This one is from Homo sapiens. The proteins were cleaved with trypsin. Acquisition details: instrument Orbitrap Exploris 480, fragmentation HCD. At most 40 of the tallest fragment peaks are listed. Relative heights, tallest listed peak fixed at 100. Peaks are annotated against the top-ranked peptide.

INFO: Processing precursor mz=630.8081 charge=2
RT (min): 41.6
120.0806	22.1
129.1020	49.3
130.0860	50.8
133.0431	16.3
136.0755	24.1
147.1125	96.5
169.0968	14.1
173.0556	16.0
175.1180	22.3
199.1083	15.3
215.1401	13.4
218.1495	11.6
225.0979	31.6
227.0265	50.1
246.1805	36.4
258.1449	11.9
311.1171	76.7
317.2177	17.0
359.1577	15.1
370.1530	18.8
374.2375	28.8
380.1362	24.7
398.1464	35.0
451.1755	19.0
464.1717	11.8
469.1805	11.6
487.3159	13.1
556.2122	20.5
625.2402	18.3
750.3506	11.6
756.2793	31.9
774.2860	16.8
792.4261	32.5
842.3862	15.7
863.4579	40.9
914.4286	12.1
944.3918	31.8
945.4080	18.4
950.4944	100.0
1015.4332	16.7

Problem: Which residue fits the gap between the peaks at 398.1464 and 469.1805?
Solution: The difference is 71.0341, which corresponds to alanine (A), residue mass 71.0371.

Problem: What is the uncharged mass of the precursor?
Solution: It is 1259.602 Da, since (m/z − 1.00728) × 2 gives that value.

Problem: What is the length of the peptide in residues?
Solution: It has 12 residues.

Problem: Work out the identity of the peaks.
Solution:
- 147.1125: y1 +K
- 246.1805: y2 +V
- 317.2177: y3 +A
- 374.2375: y4 +G
- 487.3159: y5 +L
- 792.4261: y8 +SSM
- 863.4579: y9 +A
- 950.4944: y10 +S
- 311.1171: b2 +(ac)-MH
- 398.1464: b3 +S
- 469.1805: b4 +A
- 556.2122: b5 +S
- 774.2860: b7 +SM
- 944.3918: b9 +LG
- 1015.4332: b10 +A
- 129.1020: y1-H2O
- 130.0860: y1-NH3
- 380.1362: b3-H2O
- 451.1755: b4-H2O
- 625.2402: b6-H2O
- 756.2793: b7-H2O
- 370.1530: a3
- 225.0979: int HS

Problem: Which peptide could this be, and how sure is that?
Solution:
1. (ac)-MHSASSMLGAVK (confident, 99%)

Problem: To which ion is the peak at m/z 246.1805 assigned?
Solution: The signal at m/z 246.1805 is annotated y2: the last 2 residues (VK), charge 1+.

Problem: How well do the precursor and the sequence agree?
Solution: Compared with the calculated m/z (630.8074), the error amounts to +1.1 ppm.

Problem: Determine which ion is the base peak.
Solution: The m/z 950.4944 peak is y10, meaning the last 10 residues (SASSMLGAVK), charge 1+.

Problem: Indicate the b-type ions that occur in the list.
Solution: b2, b3, b4, b5, b7, b9 and b10.